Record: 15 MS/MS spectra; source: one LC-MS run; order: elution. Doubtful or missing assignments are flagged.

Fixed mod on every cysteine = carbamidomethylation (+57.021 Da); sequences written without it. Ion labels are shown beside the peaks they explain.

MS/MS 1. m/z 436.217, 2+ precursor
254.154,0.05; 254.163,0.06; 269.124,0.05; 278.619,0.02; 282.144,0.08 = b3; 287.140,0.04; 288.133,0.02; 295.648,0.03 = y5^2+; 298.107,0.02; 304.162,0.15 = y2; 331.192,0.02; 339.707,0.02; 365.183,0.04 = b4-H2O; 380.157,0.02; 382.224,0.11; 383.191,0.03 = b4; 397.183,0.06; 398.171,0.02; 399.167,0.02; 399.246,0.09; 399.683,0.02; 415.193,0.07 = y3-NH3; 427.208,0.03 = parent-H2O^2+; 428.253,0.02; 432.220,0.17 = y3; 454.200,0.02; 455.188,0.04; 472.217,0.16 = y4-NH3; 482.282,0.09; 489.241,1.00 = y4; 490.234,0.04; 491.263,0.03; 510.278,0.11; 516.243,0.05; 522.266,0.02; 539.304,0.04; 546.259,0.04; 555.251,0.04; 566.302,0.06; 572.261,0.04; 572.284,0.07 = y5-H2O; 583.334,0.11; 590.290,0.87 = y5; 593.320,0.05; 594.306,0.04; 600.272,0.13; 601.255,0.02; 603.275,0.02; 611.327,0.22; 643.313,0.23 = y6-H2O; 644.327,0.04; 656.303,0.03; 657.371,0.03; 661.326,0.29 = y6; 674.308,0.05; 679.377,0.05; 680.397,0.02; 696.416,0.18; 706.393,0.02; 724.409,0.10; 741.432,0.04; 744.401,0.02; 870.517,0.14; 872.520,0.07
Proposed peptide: [Glu->pyro-Glu]-EVATGQER
Chance of being right: 75%
Neutral mass: 870.419 Da

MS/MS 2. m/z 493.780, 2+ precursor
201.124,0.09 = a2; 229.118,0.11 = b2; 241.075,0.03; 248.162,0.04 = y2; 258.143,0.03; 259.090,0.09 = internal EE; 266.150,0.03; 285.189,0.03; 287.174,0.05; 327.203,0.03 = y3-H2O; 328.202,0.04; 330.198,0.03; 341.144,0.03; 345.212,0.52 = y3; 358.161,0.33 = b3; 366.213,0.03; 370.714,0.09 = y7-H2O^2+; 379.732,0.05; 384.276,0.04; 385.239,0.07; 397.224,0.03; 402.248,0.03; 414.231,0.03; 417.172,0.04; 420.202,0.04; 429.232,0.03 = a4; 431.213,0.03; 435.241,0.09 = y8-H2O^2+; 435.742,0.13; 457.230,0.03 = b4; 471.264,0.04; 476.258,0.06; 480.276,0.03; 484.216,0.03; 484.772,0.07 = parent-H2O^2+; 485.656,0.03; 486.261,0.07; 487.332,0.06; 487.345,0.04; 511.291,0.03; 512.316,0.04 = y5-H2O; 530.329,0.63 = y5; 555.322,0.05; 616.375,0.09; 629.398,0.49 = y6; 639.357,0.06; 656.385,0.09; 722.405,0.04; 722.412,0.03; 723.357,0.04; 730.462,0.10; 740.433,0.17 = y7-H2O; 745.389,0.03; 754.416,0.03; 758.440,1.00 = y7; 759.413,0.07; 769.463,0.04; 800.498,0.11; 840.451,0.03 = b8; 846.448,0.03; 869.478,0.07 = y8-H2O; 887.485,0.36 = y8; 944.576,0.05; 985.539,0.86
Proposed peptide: VEEVGKPTK
Chance of being right: 99%
PTMs: none | Theoretical neutral mass: 985.5444 Da | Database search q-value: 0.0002 | Protein match: Glucose-6-phosphate 1-dehydrogenase (zwf, A0A0H3C940) | Protein positions: 302-310 | Neutral mass: 985.545 Da

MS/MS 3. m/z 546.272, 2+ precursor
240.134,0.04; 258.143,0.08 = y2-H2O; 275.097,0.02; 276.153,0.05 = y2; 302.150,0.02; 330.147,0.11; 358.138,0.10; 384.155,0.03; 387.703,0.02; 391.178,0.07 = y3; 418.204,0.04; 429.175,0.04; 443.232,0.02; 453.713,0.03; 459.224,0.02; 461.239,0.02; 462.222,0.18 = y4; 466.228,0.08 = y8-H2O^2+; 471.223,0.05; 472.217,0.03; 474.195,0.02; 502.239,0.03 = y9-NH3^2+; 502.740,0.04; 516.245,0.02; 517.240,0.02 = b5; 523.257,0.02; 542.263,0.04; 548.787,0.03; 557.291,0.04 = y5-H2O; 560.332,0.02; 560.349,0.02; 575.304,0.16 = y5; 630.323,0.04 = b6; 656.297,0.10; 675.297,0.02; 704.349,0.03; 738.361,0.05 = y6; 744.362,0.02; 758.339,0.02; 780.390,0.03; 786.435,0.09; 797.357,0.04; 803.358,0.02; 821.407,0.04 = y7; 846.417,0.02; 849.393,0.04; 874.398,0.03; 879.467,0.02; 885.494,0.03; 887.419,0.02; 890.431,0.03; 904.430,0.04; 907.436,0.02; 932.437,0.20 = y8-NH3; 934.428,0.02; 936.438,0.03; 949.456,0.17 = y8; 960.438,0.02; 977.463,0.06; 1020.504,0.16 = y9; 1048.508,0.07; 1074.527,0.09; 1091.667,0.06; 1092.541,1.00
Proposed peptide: AAQT[Dehydrated]YLADEK
Chance of being right: 90%
PTMs: dehydration on T4 | Theoretical neutral mass: 1090.5295 Da | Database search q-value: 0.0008 | Protein match: Peptidase, M16 family (CCNA_02721, A0A0H3CCX1) | Protein positions: 952-961 | Neutral mass: 1090.529 Da

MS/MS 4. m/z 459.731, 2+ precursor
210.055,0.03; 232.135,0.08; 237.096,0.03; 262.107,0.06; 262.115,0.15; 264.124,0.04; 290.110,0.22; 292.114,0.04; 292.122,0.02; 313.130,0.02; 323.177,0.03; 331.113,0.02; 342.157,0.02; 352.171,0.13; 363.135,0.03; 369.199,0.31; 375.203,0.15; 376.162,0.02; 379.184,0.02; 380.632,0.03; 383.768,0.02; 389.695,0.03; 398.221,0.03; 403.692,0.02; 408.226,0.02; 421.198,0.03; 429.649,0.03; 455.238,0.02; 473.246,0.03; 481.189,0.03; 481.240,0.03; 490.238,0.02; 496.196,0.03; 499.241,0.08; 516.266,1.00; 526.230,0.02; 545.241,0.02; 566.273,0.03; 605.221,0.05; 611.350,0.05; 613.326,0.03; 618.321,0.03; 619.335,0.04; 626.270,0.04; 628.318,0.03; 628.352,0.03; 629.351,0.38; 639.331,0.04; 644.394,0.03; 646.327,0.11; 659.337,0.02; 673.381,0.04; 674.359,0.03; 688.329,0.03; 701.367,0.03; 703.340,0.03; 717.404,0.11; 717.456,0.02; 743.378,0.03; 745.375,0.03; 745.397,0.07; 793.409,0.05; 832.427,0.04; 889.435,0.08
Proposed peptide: no peptide assigned
Neutral mass: 917.447 Da

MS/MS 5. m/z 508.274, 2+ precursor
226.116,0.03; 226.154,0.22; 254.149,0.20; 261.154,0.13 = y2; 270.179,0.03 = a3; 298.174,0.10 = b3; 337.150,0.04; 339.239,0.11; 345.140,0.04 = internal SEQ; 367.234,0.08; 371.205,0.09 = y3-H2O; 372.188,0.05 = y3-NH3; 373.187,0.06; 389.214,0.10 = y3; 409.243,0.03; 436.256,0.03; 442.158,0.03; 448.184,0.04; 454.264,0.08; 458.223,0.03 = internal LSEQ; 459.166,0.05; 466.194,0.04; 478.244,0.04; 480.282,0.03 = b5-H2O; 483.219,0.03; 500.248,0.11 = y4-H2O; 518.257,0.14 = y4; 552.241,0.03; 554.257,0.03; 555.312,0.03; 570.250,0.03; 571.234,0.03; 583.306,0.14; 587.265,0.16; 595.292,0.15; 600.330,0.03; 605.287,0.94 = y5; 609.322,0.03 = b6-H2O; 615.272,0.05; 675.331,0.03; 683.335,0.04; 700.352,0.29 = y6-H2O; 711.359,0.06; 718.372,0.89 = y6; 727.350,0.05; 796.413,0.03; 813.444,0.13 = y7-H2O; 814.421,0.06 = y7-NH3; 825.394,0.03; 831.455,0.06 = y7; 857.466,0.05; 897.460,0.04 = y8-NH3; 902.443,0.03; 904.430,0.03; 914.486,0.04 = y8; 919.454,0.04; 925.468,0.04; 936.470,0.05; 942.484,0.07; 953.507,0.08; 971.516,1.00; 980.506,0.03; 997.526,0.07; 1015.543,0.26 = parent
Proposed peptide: TT[Dehydrated]LLSEQNK
Chance of being right: 75%
Alternatives: T[Dehydrated]TLLSEQNK [10%]
The site of the modification is ambiguous.
Protein match: Large ribosomal subunit protein uL23 (rplW, B8H4D6) | Protein positions: 20-28 | Neutral mass: 1014.533 Da

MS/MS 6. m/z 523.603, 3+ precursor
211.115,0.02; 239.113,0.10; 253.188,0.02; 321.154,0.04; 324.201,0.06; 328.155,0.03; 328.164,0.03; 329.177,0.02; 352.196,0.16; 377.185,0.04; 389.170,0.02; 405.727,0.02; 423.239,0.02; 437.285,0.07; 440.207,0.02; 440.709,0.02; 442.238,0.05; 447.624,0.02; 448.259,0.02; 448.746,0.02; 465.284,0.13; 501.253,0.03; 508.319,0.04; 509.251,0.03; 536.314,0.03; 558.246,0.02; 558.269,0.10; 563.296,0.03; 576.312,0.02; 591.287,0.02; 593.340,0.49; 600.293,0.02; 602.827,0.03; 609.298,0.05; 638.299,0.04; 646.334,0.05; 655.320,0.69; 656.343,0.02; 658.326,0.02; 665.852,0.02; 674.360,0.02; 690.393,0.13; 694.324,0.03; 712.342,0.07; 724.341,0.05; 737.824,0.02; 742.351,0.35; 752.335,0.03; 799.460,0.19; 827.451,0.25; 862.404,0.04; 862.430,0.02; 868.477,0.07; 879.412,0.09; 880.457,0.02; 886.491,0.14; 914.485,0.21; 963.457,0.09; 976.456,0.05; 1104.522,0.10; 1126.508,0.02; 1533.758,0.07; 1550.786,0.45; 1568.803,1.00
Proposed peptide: no peptide assigned
Neutral mass: 1567.787 Da

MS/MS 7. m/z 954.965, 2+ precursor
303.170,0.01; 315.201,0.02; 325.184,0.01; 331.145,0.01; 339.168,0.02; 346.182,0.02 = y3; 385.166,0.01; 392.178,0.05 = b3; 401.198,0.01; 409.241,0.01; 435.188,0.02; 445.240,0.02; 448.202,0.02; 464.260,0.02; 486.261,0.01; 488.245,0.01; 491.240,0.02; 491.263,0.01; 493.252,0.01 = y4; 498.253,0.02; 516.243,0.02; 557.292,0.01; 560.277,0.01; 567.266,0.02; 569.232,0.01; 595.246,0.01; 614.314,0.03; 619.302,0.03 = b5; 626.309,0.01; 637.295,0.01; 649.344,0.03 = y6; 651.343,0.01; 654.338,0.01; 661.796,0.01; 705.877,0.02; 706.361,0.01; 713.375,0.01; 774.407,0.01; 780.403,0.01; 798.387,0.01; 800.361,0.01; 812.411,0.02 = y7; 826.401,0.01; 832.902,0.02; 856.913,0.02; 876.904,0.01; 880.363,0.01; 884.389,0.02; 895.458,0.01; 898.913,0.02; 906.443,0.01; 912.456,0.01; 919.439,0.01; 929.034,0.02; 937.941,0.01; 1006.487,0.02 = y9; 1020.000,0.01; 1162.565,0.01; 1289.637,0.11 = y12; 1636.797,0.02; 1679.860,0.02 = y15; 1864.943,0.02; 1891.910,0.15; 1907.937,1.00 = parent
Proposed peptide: LDYVQPSVGHYGVFNGR picked at isotope +1
Chance of being right: 50%
Alternatives: LDYVQ[Deamidated]PSVGHYGVFNGR [30%]
Either deamidation, or the instrument picked a heavier isotope.
Neutral mass: 1907.915 Da (M+1 peak)

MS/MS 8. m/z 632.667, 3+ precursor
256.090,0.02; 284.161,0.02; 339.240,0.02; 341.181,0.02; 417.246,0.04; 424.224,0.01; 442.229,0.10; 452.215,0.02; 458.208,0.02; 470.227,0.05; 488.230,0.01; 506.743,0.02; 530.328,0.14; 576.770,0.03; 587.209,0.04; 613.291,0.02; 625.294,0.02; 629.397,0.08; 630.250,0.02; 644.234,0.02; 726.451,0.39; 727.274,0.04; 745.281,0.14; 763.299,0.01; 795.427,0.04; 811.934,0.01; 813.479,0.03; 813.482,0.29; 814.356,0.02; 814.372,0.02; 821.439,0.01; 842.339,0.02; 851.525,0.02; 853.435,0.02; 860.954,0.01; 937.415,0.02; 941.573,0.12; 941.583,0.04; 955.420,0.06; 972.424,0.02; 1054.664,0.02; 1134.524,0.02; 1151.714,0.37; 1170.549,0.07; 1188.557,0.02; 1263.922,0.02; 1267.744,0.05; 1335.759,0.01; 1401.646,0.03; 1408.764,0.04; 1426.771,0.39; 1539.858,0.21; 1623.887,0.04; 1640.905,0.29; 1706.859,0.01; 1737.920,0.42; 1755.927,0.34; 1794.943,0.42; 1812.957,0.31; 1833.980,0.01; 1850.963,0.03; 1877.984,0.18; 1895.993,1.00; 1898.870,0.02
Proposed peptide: unassigned
Neutral mass: 1894.979 Da

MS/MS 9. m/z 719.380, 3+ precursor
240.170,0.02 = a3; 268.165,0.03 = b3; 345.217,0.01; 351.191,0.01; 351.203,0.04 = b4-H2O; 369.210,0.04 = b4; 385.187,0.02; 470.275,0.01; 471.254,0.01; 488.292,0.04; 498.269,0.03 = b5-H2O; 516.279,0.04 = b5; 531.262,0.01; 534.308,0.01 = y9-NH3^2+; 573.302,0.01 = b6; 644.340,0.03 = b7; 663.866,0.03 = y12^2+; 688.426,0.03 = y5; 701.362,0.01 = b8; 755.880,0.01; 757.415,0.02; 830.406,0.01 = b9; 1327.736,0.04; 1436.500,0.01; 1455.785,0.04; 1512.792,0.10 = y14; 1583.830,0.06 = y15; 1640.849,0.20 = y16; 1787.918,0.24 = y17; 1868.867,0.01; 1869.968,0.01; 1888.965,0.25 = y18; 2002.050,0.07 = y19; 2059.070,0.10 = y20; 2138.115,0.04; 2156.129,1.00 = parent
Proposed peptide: PGITFGAGEGGQPLADRPFIR
Chance of being right: 99%
PTMs: none | Theoretical neutral mass: 2155.1174 Da | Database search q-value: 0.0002 | Protein match: TonB-dependent receptor (CCNA_00028, A0A0H3C5S7) | Protein positions: 108-128 | Neutral mass: 2155.118 Da

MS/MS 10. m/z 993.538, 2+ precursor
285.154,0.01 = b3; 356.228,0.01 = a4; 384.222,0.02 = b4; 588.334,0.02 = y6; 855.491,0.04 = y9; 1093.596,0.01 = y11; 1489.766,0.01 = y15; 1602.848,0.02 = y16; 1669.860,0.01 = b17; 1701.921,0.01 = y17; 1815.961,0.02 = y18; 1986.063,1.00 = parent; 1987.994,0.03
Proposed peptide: GLNVLN[Ammonia-loss]GELTHPAVAEALGK
Chance of being right: 35%
Neutral mass: 1985.061 Da

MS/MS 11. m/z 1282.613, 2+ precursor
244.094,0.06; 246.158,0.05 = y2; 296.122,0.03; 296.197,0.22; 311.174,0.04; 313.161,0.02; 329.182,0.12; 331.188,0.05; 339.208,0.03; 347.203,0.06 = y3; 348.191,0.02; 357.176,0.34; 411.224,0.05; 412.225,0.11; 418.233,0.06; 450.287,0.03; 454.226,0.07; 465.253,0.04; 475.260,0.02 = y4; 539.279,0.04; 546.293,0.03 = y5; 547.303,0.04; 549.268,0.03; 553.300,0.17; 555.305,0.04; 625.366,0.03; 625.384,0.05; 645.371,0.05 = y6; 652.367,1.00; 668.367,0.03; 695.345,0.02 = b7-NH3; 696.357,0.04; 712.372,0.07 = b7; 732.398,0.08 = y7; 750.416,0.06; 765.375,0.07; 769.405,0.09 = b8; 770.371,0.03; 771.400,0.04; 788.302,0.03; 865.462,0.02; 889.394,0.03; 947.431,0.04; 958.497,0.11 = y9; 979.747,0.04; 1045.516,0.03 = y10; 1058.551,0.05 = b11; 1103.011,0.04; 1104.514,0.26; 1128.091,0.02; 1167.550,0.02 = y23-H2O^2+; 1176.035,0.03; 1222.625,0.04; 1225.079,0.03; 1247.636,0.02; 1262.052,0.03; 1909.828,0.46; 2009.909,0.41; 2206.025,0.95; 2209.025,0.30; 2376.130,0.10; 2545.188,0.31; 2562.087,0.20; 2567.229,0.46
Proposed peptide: VIANGAWGFAATNN[Deamidated]MSPESVAQTAR
Chance of being right: 45%
Alternatives: VIANGAWGFAATN[Deamidated]NMSPESVAQTAR [30%]; VIANGAWGFAATNNMSPESVAQTAR picked at isotope +1 [10%]
Either deamidation, or the instrument picked a heavier isotope.
Protein match: Zinc metalloprotease (CCNA_02914, A0A0H3CAA6) | Protein positions: 93-117 | Neutral mass: 2563.211 Da

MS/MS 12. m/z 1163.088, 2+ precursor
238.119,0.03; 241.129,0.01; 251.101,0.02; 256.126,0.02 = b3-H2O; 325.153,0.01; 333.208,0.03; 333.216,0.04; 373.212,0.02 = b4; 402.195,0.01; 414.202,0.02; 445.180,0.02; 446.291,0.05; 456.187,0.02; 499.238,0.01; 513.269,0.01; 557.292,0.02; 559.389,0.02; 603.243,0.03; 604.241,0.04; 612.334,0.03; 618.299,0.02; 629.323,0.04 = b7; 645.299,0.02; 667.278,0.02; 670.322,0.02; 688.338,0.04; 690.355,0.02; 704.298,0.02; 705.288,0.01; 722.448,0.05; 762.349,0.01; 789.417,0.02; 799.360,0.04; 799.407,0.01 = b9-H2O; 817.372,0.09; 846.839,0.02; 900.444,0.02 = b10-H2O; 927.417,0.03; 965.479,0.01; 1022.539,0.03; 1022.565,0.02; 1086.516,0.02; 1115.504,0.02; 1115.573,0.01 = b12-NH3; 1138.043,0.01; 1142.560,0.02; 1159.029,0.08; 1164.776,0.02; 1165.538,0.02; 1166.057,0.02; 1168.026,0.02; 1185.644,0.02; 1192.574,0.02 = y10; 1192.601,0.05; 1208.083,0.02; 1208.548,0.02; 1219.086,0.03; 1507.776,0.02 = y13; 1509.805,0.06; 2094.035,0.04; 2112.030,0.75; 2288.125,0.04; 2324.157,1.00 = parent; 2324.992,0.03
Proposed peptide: SSVVQGASTTTIEFNLGEDLQK picked at isotope +1
Chance of being right: 60%
Neutral mass: 2324.161 Da (M+1 peak)

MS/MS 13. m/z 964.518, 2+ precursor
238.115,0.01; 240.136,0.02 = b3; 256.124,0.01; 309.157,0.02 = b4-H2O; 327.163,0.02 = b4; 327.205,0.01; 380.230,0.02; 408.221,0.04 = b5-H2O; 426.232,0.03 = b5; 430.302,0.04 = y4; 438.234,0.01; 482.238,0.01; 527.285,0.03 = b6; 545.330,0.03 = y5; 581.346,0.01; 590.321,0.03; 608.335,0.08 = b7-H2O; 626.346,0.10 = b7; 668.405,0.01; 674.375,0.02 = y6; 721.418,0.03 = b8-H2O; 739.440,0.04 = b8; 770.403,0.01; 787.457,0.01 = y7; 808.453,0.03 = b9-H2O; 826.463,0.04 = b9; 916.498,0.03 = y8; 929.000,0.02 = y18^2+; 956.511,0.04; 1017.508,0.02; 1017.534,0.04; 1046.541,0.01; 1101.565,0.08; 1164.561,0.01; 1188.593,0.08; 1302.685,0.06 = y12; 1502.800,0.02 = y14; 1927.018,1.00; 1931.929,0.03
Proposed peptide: APASVTVISGQ[Deamidated]EIEDGLIK
Chance of being right: 90%
Alternatives: APASVTVISGQEIEDGLIK picked at isotope +1 [5%]
Either deamidation, or the instrument picked a heavier isotope.
PTMs: deamidation on Q11 | Theoretical neutral mass: 1927.0150 Da | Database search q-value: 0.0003 | Protein match: TonB-dependent outer membrane channel HutA (hutA, A0A0H3CA06) | Protein positions: 53-71 | Neutral mass: 1927.021 Da

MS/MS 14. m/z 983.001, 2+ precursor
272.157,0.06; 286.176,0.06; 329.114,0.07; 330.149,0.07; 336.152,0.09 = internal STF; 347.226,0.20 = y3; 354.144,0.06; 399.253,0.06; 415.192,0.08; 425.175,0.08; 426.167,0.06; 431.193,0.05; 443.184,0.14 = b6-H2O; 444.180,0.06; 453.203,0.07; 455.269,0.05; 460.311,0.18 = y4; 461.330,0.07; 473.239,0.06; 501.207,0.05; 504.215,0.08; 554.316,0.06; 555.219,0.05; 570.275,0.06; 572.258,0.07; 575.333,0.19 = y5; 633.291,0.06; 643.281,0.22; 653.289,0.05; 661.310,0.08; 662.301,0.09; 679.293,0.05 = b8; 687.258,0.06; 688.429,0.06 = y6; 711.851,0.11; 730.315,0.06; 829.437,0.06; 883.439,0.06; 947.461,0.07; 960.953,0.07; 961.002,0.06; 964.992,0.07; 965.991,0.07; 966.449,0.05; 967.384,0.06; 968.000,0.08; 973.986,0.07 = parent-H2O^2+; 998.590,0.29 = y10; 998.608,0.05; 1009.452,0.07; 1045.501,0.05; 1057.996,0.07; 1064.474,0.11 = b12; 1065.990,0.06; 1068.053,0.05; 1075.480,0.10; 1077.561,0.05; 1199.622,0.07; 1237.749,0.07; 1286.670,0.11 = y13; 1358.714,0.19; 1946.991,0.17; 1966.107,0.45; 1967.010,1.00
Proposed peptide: GGSASTFASNSPGGVIN[Deamidated]LISK
Chance of being right: 45%
Alternatives: GGSASTFASNSPGGVIN[Deamidated]LLSK [45%]
I/L variants: identical fragment masses.
Neutral mass: 1963.987 Da

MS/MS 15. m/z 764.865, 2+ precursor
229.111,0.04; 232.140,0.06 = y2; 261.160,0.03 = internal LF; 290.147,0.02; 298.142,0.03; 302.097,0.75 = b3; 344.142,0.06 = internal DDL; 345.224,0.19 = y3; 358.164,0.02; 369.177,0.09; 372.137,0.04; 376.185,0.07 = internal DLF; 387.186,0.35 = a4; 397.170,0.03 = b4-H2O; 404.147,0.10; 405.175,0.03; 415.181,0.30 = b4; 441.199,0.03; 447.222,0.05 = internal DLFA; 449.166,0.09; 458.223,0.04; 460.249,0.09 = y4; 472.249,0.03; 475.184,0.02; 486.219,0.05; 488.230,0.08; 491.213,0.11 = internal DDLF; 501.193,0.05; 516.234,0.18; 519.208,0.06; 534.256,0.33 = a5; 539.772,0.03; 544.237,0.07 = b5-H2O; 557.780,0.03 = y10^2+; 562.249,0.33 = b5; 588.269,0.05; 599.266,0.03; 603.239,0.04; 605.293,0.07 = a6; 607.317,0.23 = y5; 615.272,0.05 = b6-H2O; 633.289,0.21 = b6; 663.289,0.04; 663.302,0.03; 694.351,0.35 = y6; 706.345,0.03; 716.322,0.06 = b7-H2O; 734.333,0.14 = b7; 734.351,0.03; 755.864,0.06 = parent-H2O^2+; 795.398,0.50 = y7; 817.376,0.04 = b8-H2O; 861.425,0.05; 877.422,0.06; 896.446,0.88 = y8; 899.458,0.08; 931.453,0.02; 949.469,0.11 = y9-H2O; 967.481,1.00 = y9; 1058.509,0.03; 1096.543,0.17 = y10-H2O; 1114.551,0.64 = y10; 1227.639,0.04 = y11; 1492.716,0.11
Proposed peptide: ADDLFATTSFDLGR
Chance of being right: 99%
PTMs: none | Theoretical neutral mass: 1527.7205 Da | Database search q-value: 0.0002 | Protein match: Serine--tRNA ligase (serS, B8GX53) | Protein positions: 220-233 | Neutral mass: 1527.715 Da

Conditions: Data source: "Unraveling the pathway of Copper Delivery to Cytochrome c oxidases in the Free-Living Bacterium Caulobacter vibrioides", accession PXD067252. The sample was obtained from Caulobacter vibrioides NA1000. Proteolysis: trypsin. The peptides were measured on timsTOF Pro.